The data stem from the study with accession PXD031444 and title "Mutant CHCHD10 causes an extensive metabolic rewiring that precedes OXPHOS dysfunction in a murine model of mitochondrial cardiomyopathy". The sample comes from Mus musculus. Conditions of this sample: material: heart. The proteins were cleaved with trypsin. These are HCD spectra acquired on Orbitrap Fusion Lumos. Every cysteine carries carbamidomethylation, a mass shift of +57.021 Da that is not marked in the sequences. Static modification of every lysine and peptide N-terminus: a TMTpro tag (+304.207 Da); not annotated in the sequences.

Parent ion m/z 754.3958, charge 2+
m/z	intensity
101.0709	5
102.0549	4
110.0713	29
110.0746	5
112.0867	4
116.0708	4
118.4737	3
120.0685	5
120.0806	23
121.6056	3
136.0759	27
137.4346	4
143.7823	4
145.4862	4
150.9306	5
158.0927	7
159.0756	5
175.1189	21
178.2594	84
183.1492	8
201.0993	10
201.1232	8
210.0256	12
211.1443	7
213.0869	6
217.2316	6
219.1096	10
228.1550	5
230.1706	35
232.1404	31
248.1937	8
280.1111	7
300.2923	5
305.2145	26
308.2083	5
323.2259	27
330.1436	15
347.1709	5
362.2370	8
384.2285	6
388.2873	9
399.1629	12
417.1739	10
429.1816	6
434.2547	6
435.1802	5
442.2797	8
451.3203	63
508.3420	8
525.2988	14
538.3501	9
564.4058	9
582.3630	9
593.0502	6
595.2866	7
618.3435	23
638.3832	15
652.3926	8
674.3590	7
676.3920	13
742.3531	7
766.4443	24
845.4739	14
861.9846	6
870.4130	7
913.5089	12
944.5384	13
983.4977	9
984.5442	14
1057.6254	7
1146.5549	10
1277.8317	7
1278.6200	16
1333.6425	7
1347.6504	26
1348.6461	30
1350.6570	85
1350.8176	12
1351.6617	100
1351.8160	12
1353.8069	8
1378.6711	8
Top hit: GYLQFAYEGR
Probability: 99%
Molecular formula: C64[13C]7H103N15[15N]2O19
Monoisotopic mass: 1506.7792 Da
Error: -1.4 ppm
Precursor neutral mass: 1506.777 Da
Residues whose order the peaks leave open: Y7-E8
Peaks accounted for: 101.0709 = Q immonium, 102.0549 = E immonium, 112.0867 = R-NH3 immonium, 120.0806 = F immonium, 136.0759 = Y immonium, 158.0927 = y1-NH3, 175.1189 = y1, 232.1404 = y2, 305.2145 = intact tag, 347.1709 = internal QFA, 362.2370 = b1, 525.2988 = b2, 595.2866 = y5, 638.3832 = b3, 742.3531 = y6, 766.4443 = b4, 870.4130 = y7, 913.5089 = b5, 983.4977 = y8, 984.5442 = b6, 1146.5549 = y9